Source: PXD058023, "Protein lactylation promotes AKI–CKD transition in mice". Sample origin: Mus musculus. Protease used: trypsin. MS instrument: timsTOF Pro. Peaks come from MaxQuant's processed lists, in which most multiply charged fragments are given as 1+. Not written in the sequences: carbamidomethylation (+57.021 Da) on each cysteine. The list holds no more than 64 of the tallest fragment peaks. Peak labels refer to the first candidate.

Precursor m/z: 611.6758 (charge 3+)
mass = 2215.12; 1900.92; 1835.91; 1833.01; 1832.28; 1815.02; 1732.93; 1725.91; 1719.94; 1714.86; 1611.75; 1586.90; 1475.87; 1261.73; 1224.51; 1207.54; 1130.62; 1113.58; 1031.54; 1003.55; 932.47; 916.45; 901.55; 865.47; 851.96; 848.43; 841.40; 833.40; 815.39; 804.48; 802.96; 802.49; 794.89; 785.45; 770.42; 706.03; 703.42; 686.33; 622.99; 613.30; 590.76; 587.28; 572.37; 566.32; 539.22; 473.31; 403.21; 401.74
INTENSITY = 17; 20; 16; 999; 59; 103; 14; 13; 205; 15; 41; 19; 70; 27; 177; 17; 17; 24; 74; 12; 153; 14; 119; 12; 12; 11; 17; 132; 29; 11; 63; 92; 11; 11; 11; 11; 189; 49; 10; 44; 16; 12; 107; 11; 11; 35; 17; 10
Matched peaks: y7++ at 401.74 | y4 at 473.31 | y5 at 572.37 | b5 at 686.33 | y6 at 703.42 | y7-NH3 at 785.45 | y7 at 802.49 | y13++ at 802.96 | b6-H2O at 815.39 | b6 at 833.40 | y14-NH3++ at 851.96 | y8 at 901.55 | b7 at 932.47 | a8 at 1003.55 | b8 at 1031.54 | b9-NH3 at 1113.58 | y11 at 1261.73 | y12 at 1475.87 | y13-H2O at 1586.90 | y14 at 1719.94 | parent at 1833.01
Possible peptides:
#1 IDEK[hydroxyisobutyryl]NFVVVMVTKPK | 45%